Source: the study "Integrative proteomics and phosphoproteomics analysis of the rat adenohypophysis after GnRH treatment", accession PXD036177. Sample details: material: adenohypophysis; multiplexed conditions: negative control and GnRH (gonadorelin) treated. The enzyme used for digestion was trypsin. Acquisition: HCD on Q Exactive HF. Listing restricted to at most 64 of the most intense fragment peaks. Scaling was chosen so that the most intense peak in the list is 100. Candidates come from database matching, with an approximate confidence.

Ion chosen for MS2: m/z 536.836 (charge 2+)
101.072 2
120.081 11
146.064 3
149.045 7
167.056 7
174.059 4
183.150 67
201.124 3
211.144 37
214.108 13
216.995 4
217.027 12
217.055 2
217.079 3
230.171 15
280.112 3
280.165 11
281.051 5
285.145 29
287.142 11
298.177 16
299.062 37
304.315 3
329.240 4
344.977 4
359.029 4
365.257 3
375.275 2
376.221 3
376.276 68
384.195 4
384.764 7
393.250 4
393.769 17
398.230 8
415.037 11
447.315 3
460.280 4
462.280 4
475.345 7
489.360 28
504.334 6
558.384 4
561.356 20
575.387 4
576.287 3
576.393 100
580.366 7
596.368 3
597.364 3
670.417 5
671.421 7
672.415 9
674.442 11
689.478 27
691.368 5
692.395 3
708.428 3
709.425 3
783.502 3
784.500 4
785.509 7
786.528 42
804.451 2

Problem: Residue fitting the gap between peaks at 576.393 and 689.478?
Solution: The step is 113.085; leucine or isoleucine (L/I) has residue mass 113.084 and matches it.

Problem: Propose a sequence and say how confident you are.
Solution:
1. [+42.0106]-MLPLSIK[+229.1629] - very strong

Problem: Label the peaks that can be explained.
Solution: 146.064 a1, 174.059 b1, 183.150 int LP-CO, 201.124 int LS, 211.144 int LP, 230.171 whole tag, 280.165 int PLS-H2O, 287.142 b2, 298.177 int PLS, 376.276 y1, 384.195 b3, 384.764 y5-H2O^2, 393.769 y5^2, 489.360 y2, 558.384 y3-H2O, 576.393 y3, 689.478 y4, 786.528 y5
Another precursor seems to contribute: [+229.1629]-VMPLIIQGFK[+229.1629] (3+, m/z 535.34): 460.280 b2, 580.366 y3, 670.417 b4, 708.428 y4, 783.502 b5